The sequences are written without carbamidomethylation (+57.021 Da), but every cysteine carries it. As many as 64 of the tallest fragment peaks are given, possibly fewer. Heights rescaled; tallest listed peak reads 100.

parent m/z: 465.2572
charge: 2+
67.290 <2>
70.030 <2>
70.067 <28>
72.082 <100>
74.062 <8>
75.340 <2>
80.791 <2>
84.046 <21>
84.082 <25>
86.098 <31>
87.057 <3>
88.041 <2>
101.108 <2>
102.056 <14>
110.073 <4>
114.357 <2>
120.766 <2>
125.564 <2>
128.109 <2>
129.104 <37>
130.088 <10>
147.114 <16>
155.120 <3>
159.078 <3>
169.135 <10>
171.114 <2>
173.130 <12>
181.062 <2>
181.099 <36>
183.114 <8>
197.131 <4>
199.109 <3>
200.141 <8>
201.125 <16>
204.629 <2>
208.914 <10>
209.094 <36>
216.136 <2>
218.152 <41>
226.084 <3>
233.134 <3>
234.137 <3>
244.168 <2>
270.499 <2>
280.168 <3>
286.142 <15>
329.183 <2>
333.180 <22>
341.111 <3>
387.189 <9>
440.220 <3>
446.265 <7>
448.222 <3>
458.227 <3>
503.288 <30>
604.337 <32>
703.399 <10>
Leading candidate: VAAGAGVAN(deam)AK (prob. 99%)
Molecular formula: C39H68N12O14; Theoretical neutral mass: 928.4978 Da; Precursor error: +2.2 ppm; Share of listed intensity explained: 50%; Observed mass: 928.500 Da; Residues whose order the peaks leave open: V1-A2, A3-G6, V7-A8
Identified fragments:
imm. V 72.082
imm. K-NH3 84.082
imm. K 101.108
y1-H2O 129.104
y1-NH3 130.088
y1 147.114
b2 171.114
y2-H2O 200.141
y2-NH3 201.125
y2 218.152
int. VAN(deam) 286.142
y3 333.180
y4-NH3 387.189
y5 503.288

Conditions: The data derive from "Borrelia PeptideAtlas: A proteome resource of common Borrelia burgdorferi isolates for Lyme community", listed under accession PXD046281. This sample is of Borreliella burgdorferi origin. Sample conditions: strain: B31; time: stationary phase; method: Q Exactive.